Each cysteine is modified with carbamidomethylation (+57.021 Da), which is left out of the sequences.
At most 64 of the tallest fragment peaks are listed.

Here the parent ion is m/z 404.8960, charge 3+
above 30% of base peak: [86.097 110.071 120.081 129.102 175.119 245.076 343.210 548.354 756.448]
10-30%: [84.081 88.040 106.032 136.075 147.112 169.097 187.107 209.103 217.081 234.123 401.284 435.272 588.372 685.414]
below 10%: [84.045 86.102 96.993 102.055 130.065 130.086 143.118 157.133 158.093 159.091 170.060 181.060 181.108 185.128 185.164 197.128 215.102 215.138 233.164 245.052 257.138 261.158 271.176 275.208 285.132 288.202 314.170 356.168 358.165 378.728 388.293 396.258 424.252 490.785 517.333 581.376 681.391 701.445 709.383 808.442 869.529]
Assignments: 175.12: y1, 288.20: y2, 401.28: y3, 548.35: y4, 685.41: y5, 343.21: y5^2+, 756.45: y6, 378.73: y6^2+, 869.53: y7, 435.27: y7^2+, 215.10: b2, 158.09: y1-17, 271.18: y2-17, 490.79: y8-18^2+, 187.11: a2, 157.13: internal LA-28, 181.11: internal AH-28, 185.13: internal LA, 209.10: internal AH, 217.08: internal DE-28, 233.16: internal FL-28, 245.08: internal DE, 257.14: internal HF-28, 261.16: internal FL, 285.13: internal HF, 314.17: internal ELA, 356.17: internal AHF, 84.05: immonium E-18, 86.10: immonium L/I, 88.04: immonium D, 102.06: immonium E, 110.07: immonium H, 120.08: immonium F
ID: VDELAHFLLR
Confidence in the match: near certain
Molecular formula: C56H89N15O15
Monoisotopic mass: 1211.6663 Da
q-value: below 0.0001
Measured neutral mass: 1211.666 Da
Residues whose order the peaks leave open: V1-D2

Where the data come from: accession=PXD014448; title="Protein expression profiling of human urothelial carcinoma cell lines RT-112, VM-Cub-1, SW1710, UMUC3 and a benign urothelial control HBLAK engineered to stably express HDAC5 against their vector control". The sample comes from Homo sapiens. Cells lysed in urea/thiourea/CHAPS buffer, proteins stacked in acrylamide gel, in-gel trypsin digestion; label-free LC-MS on Ultimate 3000 RSLC with 2 h gradient and Q Exactive Plus, data-dependent top10; MaxQuant LFQ. Sample conditions: strain: UM-UC-3; material: cultured cells; genotype: HDAC5 overexpression (lentiviral); health: urothelial carcinoma; medium: DMEM GlutaMAX with 10% fetal calf serum. Protease for the digest: trypsin. Fragmentation technique: HCD.